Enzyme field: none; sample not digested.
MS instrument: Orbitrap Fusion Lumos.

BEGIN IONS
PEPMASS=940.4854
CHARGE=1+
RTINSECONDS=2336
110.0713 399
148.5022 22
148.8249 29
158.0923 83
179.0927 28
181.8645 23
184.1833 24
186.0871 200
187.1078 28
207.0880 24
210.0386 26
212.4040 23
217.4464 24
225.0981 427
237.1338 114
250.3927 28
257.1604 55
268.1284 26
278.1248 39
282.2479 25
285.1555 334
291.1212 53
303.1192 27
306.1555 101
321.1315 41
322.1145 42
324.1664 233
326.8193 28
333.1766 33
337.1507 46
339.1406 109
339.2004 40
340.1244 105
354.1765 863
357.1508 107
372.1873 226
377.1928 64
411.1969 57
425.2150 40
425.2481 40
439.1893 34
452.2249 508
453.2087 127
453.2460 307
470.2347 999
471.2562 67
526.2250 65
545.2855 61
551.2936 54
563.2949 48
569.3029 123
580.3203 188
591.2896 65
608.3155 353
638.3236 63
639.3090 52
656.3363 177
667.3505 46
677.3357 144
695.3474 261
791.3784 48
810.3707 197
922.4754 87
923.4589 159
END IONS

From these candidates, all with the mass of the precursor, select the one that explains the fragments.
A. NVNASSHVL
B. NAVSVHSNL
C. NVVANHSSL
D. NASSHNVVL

B, that is, NAVSVHSNL. A count of matched b and y ions gives 0 for A, 10 for B, 0 for C and 1 for D.

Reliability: 0.99
Fragment matches: 110.0713 [Imm-H] | 158.0923 [a2] | 186.0871 [b2] | 187.1078 [VS internal] | 207.0880 [HS-H2O internal] | 225.0981 [HS internal] | 237.1338 [VH internal] | 257.1604 [a3] | 285.1555 [b3] | 306.1555 [SVH-H2O internal] | 321.1315 [HSN-H2O internal] | 324.1664 [SVH internal] | 333.1766 [y3] | 339.1406 [HSN internal] | 354.1765 [b4-H2O] | 372.1873 [b4] | 411.1969 [SVHS internal] | 452.2249 [y4-H2O] | 453.2087 [y4-NH3] | 453.2460 [b5-H2O] | 470.2347 [y4] | 471.2562 [b5] | 551.2936 [y5-H2O] | 569.3029 [y5] | 580.3203 [a6] | 591.2896 [b6-NH3] | 608.3155 [b6] | 638.3236 [y6-H2O] | 639.3090 [y6-NH3] | 656.3363 [y6] | 667.3505 [a7] | 677.3357 [b7-H2O] | 695.3474 [b7] | 791.3784 [b8-H2O] | 922.4754 [prec-H2O] | 923.4589 [prec-NH3]